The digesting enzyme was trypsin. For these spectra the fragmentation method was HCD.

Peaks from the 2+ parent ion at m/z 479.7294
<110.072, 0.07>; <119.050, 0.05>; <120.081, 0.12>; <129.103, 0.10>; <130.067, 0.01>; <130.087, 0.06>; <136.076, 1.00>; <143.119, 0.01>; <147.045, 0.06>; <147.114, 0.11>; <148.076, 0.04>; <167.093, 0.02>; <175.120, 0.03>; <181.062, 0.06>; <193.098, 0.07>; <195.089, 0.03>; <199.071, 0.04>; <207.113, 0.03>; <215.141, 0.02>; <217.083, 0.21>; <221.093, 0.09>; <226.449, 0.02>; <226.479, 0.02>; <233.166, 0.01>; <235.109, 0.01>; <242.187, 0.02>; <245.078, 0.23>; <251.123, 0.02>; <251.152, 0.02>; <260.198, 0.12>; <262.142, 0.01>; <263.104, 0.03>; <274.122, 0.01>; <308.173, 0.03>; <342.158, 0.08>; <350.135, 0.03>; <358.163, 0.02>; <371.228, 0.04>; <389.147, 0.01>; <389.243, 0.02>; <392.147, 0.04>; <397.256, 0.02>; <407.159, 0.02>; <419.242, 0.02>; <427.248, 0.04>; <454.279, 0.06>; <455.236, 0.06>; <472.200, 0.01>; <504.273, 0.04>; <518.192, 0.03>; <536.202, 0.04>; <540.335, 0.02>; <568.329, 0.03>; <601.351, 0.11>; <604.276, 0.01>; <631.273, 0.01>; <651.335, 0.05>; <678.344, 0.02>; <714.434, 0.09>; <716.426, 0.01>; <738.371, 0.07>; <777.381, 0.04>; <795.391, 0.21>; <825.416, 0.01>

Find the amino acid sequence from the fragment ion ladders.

The neutral mass of the precursor (m/z 479.7294, 2+) is 957.444 Da.

y-ion ladder, read starting at the C-terminus, from H2O plus a proton (19.018):
y1 147.114: +128.096 = K
y2 260.198: +113.084 = L/I
y3 389.243: +129.045 = E
y4 504.273: +115.030 = D
y5 651.335: +147.062 = F
y6 738.371: +87.036 = S
y7 795.391: +57.020 = G
The gap from the last y ion to the whole peptide (MH+) is 163.06, which corresponds to Y

This spectrum was matched to YGSFDELK, which has a computed mass of 957.444 Da. Telling L from I takes more than these masses.

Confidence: 99%
Fragment assignments:
120.081	immonium F
129.103	y1-H2O
130.087	y1-NH3
136.076	immonium Y
147.114	y1
193.098	a2
207.113	int. SF-CO
217.083	int. DE-CO
221.093	b2
235.109	int. SF
242.187	y2-H2O
245.078	int. DE
260.198	y2
263.104	int. FD
350.135	int. SFD
358.163	int. DEL
371.228	y3-H2O
389.243	y3
392.147	int. FDE
407.159	int. GSFD
504.273	y4
651.335	y5
738.371	y6
777.381	y7-H2O
795.391	y7